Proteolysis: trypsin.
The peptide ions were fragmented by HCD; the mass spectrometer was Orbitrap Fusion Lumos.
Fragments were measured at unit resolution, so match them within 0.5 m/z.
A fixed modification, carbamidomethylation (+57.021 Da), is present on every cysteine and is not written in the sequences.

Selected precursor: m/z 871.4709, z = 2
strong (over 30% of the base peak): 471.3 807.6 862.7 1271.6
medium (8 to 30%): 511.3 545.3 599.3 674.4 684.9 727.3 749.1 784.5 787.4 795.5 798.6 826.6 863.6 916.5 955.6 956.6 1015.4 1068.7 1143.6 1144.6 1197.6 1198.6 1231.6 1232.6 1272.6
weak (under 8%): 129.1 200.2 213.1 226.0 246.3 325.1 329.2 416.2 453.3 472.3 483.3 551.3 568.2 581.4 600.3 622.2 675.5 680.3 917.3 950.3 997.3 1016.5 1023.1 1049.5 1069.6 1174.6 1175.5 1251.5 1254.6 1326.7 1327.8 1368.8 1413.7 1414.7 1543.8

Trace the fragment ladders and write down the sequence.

At charge 2+, a precursor m/z of 871.4709 gives a neutral mass of 1740.927 Da.

y ions in order from the C-terminus, measured from water plus a proton (19.018):
y2 246.3: +227.3 = a gap, perhaps A + R, or K/Q + V, or L/I + N
y4 471.3: +225.0 = a gap, perhaps K/Q + P
y5 599.3: +128.0 = K/Q
y6 727.3: +128.0 = K/Q
y7 826.6: +99.3 = V
y8 955.6: +129.0 = E
y9 1068.7: +113.1 = L/I
y10 1197.6: +128.9 = E
y11 1326.7: +129.1 = E
y12 1413.7: +87.0 = S
From the end of the y ladder to the whole peptide (MH+): 328.2 = an unresolved gap

b ions read from the N-terminal end; the starting point is a proton (1.007):
b2 200.2: +199.2 = a gap, perhaps A + K/Q
b3 329.2: +129.0 = E
b4 416.2: +87.0 = S
b5 545.3: +129.1 = E
b6 674.4: +129.1 = E
b7 787.4: +113.0 = L/I
b8 916.5: +129.1 = E
b9 1015.4: +98.9 = V
b10 1143.6: +128.2 = K/Q
b11 1271.6: +128.0 = K/Q
b12 1368.8: +97.2 = P
From the end of the b ladder to the whole peptide (MH+, less water): 355.1 = an unresolved gap

Across the two ladders, b 1368.8 to the complement of y 246.3: 127.8 = K/Q

From these steps alone: <gap 199.2>ESEELEV(K/Q)(K/Q)P(K/Q)<gap 227.3>. Leu and Ile weigh the same, so both are written L.

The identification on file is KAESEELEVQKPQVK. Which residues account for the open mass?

- KA: calculated 199.132, observed 199.2
- VK: calculated 227.163, observed 227.3
Whole peptide: calculated 1740.926 Da, measured 1740.927.

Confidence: secure
Annotation: 129.1 [y1-H2O], 200.2 [b2], 246.3 [y2], 329.2 [b3], 416.2 [b4], 453.3 [y4-H2O], 471.3 [y4], 472.3 [y4 13C], 545.3 [b5], 581.4 [y5-H2O], 599.3 [y5], 600.3 [y5 13C], 674.4 [b6], 675.5 [b6 13C], 684.9 [b12++], 727.3 [y6], 749.1 [b13++], 787.4 [b7], 798.6 [b14++ or y14-H2O++], 807.6 [y14++], 826.6 [y7], 862.7 [parent-H2O++], 916.5 [b8], 917.3 [b8 13C], 955.6 [y8], 956.6 [y8 13C], 1015.4 [b9], 1016.5 [b9 13C], 1068.7 [y9], 1069.6 [y9 13C], 1143.6 [b10], 1144.6 [b10 13C], 1197.6 [y10], 1198.6 [y10 13C], 1254.6 [b11-NH3], 1271.6 [b11], 1272.6 [b11 13C], 1326.7 [y11], 1368.8 [b12], 1413.7 [y12], 1414.7 [y12 13C]